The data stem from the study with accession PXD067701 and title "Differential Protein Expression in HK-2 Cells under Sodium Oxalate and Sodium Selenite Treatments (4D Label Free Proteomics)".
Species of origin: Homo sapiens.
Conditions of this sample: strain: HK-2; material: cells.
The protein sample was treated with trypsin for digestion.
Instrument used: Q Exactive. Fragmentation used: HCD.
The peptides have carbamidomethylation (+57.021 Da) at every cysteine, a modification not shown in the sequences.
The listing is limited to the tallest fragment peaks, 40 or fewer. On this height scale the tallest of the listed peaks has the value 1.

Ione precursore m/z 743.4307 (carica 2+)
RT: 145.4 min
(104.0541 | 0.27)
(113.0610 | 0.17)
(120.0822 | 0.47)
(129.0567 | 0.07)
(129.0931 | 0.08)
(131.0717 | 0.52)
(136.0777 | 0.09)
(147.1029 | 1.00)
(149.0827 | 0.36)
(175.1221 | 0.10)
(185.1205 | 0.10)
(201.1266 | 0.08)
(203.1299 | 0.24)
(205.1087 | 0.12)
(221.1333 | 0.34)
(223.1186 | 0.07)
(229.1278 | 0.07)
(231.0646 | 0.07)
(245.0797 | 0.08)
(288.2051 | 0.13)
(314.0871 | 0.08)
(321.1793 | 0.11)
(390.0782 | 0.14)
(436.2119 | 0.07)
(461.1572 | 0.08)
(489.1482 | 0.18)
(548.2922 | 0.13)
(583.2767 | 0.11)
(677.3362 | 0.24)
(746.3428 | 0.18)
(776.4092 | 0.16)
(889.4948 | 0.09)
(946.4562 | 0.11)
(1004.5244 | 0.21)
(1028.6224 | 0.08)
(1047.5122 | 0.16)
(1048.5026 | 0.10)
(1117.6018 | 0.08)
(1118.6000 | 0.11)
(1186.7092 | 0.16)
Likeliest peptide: DAISAELLNWILK (confidence 0.60) or other (confidence 0.40)
Neutral mass: 1484.847 Da
Ions assigned:
(104.0541 | 0.27) unassigned
(113.0610 | 0.17) unassigned
(120.0822 | 0.47) unassigned
(129.0567 | 0.07) unassigned
(129.0931 | 0.08) unassigned
(131.0717 | 0.52) unassigned
(136.0777 | 0.09) unassigned
(147.1029 | 1.00) unassigned
(149.0827 | 0.36) unassigned
(175.1221 | 0.10) unassigned
(185.1205 | 0.10) unassigned
(201.1266 | 0.08) unassigned
(203.1299 | 0.24) unassigned
(205.1087 | 0.12) unassigned
(221.1333 | 0.34) unassigned
(223.1186 | 0.07) unassigned
(229.1278 | 0.07) unassigned
(231.0646 | 0.07) unassigned
(245.0797 | 0.08) unassigned
(288.2051 | 0.13) unassigned
(314.0871 | 0.08) unassigned
(321.1793 | 0.11) unassigned
(390.0782 | 0.14) unassigned
(436.2119 | 0.07) unassigned
(461.1572 | 0.08) unassigned
(489.1482 | 0.18) unassigned
(548.2922 | 0.13) unassigned
(583.2767 | 0.11) unassigned
(677.3362 | 0.24) unassigned
(746.3428 | 0.18) unassigned
(776.4092 | 0.16) unassigned
(889.4948 | 0.09) unassigned
(946.4562 | 0.11) unassigned
(1004.5244 | 0.21) unassigned
(1028.6224 | 0.08) y8
(1047.5122 | 0.16) unassigned
(1048.5026 | 0.10) unassigned
(1117.6018 | 0.08) unassigned
(1118.6000 | 0.11) unassigned
(1186.7092 | 0.16) unassigned